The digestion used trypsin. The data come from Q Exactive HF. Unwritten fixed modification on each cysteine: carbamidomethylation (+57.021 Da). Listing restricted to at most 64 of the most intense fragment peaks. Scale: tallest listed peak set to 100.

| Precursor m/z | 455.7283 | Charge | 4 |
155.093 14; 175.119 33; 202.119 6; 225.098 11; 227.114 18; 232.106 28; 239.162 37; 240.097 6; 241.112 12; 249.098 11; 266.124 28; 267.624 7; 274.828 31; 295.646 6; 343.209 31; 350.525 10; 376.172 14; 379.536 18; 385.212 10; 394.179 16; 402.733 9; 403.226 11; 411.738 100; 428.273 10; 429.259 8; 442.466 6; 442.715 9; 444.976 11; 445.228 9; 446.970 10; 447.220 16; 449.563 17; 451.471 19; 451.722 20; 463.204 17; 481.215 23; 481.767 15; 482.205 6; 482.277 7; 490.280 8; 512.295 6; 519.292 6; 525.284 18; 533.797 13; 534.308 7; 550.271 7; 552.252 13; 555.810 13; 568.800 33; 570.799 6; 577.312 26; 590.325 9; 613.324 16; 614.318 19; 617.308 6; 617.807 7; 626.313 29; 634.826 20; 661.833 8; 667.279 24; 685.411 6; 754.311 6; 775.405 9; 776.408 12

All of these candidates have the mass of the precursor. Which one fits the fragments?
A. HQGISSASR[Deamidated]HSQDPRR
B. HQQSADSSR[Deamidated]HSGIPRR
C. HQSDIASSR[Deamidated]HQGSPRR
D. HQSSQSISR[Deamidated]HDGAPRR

HQQSADSSR[Deamidated]HSGIPRR, listed as B. Count of matched b and y ions: 3 for A, 18 for B, 3 for C and 3 for D.

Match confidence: highly likely, 90%
Ion assignments:
175.119,y1
225.098,int HS
232.106,b4-18^2+
241.112,b4^2+
249.098,b2-17
266.124,b2
267.624,b5-18^2+
274.828,y7^3+
343.209,y6^2+
376.172,b3-18
385.212,y10^3+
394.179,b3
402.733,y7-18^2+
403.226,y7-17^2+
411.738,y7^2+
428.273,y3
451.471,prec-17^4+
451.722,prec-17^4+ isotope
463.204,b4-18
481.215,b4
481.767,y8-17^2+
490.280,y8^2+
525.284,y9-17^2+
533.797,y9^2+
552.252,b5
568.800,y10-17^2+
577.312,y10^2+
626.313,y11-17^2+
634.826,y11^2+
661.833,y12-17^2+
667.279,b6
685.411,y6
754.311,b7